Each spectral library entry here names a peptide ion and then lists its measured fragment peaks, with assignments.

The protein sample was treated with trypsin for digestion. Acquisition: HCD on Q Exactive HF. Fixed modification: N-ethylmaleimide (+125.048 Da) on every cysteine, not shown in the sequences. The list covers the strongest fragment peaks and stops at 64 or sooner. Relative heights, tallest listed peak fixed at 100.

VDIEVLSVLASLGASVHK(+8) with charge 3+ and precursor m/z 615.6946
    129.102 | 19
    132.102 | 10
    136.076 | 15
    143.118 | 12
    155.127 | 9 [y_1]
    159.113 | 8
    169.097 | 23
    173.128 | 14 [internal LS-CO]
    183.113 | 10 [internal LS-H2O]
    184.073 | 18
    185.165 | 18 [internal VL-CO]
    187.108 | 83 [a_2]
    189.123 | 11
    197.128 | 11
    199.180 | 10
    201.069 | 12
    201.123 | 42 [internal LS]
    211.144 | 30
    213.160 | 16 [internal VL]
    215.103 | 56 [b_2]
    215.139 | 19 [internal IE-CO]
    229.118 | 34 [internal DI]
    243.134 | 45 [internal IE]
    274.175 | 13 [y_2-H2O]
    279.101 | 18
    282.181 | 30
    292.186 | 40 [y_2]
    300.192 | 26 [a_3]
    310.212 | 20
    328.187 | 18 [b_3]
    338.207 | 17
    342.202 | 31 [internal IEV]
    358.161 | 34 [internal DIE]
    371.229 | 9 [internal SVLA]
    381.250 | 10
    411.224 | 25
    429.235 | 16 [a_4]
    452.225 | 10
    457.229 | 42 [b_4]
    478.287 | 14 [y_4]
    495.794 | 11 [y_10++]
    510.292 | 19
    528.302 | 9 [a_5]
    549.324 | 15 [y_5]
    556.298 | 11 [b_5]
    588.845 | 9 [y_12++]
    606.345 | 100 [y_6]
    625.319 | 17
    645.387 | 12 [y_13++]
    694.921 | 10 [y_14++]
    719.429 | 34 [y_7]
    724.387 | 12
    738.404 | 15 [b_7-H2O]
    806.461 | 86 [y_8]
    819.471 | 9
    837.472 | 11 [b_8-H2O]
    859.489 | 9 [y_9-H2O]
    877.498 | 99 [y_9]
    932.556 | 13
    990.582 | 81 [y_10]
    1045.641 | 13
    1089.649 | 20 [y_11]
    1176.683 | 45 [y_12]
    1289.766 | 16 [y_13]
Reliability: good, 90%

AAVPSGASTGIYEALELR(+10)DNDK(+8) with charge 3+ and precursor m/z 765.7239
    183.149 | 24
    185.092 | 18 [internal PS]
    187.108 | 7
    197.128 | 20 [internal VP]
    211.144 | 18
    224.103 | 6 [internal PSG-H2O]
    242.113 | 12 [internal PSG]
    242.150 | 14 [b_3]
    244.129 | 8
    285.155 | 8
    308.196 | 7
    313.150 | 18 [internal PSGA]
    382.172 | 5
    384.197 | 9 [y_3]
    400.182 | 7 [internal PSGAS]
    465.210 | 4
    475.251 | 6
    483.220 | 5
    546.292 | 5 [y_9++]
    558.252 | 4
    595.308 | 5
    650.806 | 11
    665.333 | 7 [y_5]
    671.335 | 11
    679.339 | 5
    685.009 | 7
    685.343 | 83 [y_19+++]
    692.346 | 8 [y_11++]
    700.341 | 8
    708.854 | 16
    709.354 | 21
    718.365 | 5 [y_20+++]
    777.401 | 13 [y_13++]
    778.415 | 15 [y_6]
    822.397 | 6
    827.924 | 13 [y_14++]
    871.439 | 26 [y_15++]
    906.958 | 9 [y_16++]
    907.459 | 21 [y_7]
    934.968 | 4
    935.468 | 42 [y_17++]
    937.425 | 5
    942.456 | 5
    950.451 | 9
    960.446 | 4
    969.979 | 8 [y_18-H2O++]
    978.483 | 8
    978.984 | 68 [y_18++]
    983.975 | 7
    1018.505 | 11 [y_19-H2O++]
    1020.545 | 11 [y_8]
    1027.010 | 10
    1027.510 | 100 [y_19++]
    1091.582 | 17 [y_9]
    1109.512 | 4
    1220.624 | 15 [y_10]
    1302.623 | 5
    1319.647 | 19
    1320.650 | 22
    1383.687 | 31 [y_11]
    1496.769 | 5 [y_12]
    1553.791 | 13 [y_13]
    1654.840 | 7 [y_14]
    1741.873 | 6 [y_15]
Reliability: firm, 99%